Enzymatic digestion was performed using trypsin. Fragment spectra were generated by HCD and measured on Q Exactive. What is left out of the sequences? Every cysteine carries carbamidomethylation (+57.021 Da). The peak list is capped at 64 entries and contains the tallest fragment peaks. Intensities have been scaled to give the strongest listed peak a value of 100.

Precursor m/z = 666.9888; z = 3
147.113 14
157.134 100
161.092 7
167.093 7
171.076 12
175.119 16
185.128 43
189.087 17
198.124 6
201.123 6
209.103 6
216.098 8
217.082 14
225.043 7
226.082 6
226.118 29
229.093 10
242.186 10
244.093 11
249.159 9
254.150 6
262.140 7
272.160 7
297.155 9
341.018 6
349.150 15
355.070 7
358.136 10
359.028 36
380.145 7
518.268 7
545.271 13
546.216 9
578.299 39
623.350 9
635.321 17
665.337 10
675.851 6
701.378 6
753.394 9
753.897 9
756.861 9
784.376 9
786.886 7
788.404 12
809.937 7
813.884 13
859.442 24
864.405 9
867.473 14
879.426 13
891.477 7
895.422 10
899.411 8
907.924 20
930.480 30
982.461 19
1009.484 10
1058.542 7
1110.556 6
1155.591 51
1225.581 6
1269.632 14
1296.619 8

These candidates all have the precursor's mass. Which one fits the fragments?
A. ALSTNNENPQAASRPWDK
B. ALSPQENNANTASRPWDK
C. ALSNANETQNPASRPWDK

A fits best. Count of matched b and y ions: 18 for A, 10 for B and 10 for C.

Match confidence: highly likely, 90%
Fragment annotation: 147.11 [y1+], 157.13 [a2+], 161.09 [int(ST-CO)], 171.08 [int(ST-H2O)], 185.13 [b2+], 189.09 [int(ST)], 198.12 [int(PQ-CO)], 201.12 [int(LS)], 216.10 [y3-NH3++], 226.08 [int(NE-H2O)], 226.12 [int(PQ)], 229.09 [int(NN)], 244.09 [int(NE)], 254.15 [b3-H2O+], 262.14 [y2+], 272.16 [b3+], 297.16 [int(PQA)], 358.14 [int(NNE)], 545.27 [y4+], 578.30 [y10++], 635.32 [y11++], 701.38 [y5+], 756.86 [y13++], 788.40 [y6+], 813.88 [y14++], 859.44 [y7+], 864.41 [y15++], 899.41 [y16-NH3++], 907.92 [y16++], 930.48 [y8+], 1058.54 [y9+], 1155.59 [y10+], 1269.63 [y11+]